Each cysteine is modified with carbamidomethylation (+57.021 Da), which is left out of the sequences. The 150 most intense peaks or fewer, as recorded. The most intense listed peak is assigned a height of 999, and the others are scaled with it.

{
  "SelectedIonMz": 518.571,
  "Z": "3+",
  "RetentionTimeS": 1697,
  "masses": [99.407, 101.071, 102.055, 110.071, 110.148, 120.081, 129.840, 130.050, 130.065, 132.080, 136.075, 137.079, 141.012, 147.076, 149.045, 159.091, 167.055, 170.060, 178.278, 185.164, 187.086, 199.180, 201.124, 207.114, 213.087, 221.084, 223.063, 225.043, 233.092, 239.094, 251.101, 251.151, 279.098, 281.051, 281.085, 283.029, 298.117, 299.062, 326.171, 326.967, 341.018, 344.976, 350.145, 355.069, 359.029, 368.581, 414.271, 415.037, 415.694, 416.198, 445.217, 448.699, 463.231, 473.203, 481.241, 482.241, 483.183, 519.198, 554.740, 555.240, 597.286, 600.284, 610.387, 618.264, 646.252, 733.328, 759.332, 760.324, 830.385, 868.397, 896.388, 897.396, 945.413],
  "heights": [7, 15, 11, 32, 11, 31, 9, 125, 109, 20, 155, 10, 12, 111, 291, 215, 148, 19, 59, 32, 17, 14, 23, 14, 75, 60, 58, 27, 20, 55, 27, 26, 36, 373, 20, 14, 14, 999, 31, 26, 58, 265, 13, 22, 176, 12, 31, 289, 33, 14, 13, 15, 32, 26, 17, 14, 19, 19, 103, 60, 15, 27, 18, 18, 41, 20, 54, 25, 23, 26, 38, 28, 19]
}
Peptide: YDTEHLHPDLWQ
Assignment confidence: 70%
Measured neutral mass: 1552.691 Da
Identified fragments: 101.071 = immonium Q, 102.055 = immonium E, 110.071 = immonium H, 130.050 = y1-NH3, 136.075 = immonium Y, 137.079 = immonium Y 13C, 147.076 = y1, 159.091 = immonium W, 251.101 = a2, 279.098 = b2, 448.699 = b7²⁺, 554.740 = b9²⁺, 555.240 = b9²⁺ 13C, 646.252 = b5, 759.332 = b6, 868.397 = a7, 896.388 = b7, 897.396 = b7 13C

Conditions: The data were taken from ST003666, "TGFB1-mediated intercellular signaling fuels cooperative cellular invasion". This sample is of Homo sapiens origin. The sample: material: conditioned medium; strain: leader subpopulation. Digestion was done with trypsin. The peptide ions were fragmented by HCD; the mass spectrometer was Thermo Orbitrap Fusion Lumos Tribrid.